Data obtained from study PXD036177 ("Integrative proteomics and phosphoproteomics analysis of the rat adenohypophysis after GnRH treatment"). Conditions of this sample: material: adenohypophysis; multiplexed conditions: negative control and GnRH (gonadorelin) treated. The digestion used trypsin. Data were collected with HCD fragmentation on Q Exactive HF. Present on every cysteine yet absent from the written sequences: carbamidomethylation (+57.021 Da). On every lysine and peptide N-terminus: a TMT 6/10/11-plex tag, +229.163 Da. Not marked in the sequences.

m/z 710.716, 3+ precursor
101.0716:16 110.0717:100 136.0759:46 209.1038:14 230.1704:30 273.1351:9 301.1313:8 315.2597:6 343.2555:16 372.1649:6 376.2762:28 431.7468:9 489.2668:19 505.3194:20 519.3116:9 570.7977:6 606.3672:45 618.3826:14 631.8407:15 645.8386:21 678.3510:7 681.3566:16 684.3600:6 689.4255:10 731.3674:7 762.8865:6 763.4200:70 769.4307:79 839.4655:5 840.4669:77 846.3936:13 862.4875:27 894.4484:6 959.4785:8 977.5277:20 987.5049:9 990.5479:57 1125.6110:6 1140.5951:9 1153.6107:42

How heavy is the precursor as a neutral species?
2129.126 Da; that is (m/z − 1.00728) times 3.

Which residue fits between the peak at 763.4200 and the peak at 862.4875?
Taking the difference yields 99.0675, in agreement with valine (V), residue mass 99.0684.

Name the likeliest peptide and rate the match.
IFGTDVQYHAYTEK (prob. 99%)

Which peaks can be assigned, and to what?
376.2762 → y1
505.3194 → y2
606.3672 → y3
769.4307 → y4
840.4669 → y5
977.5277 → y6
489.2668 → y6²⁺
1140.5951 → y7
570.7977 → y7²⁺
684.3600 → y9²⁺
894.4484 → y13²⁺
343.2555 → b1
763.4200 → b5
862.4875 → b6
990.5479 → b7
1153.6107 → b8
645.8386 → b9²⁺
681.3566 → b10²⁺
762.8865 → b11²⁺
315.2597 → a1
1125.6110 → a8
209.1038 → internal HA
273.1351 → internal YH-CO
301.1313 → internal YH
372.1649 → internal YHA
101.0716 → immonium Q
110.0717 → immonium H
136.0759 → immonium Y
230.1704 → tag ion

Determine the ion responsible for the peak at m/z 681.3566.
mz=681.3566; ion=b10²⁺; description=the first 10 residues (IFGTDVQYHA), charge 2+

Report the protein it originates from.
Methylsterol monooxygenase 1 (Msmo1, O35532), residues 271 to 284 (other genes whose proteins hold it: 1).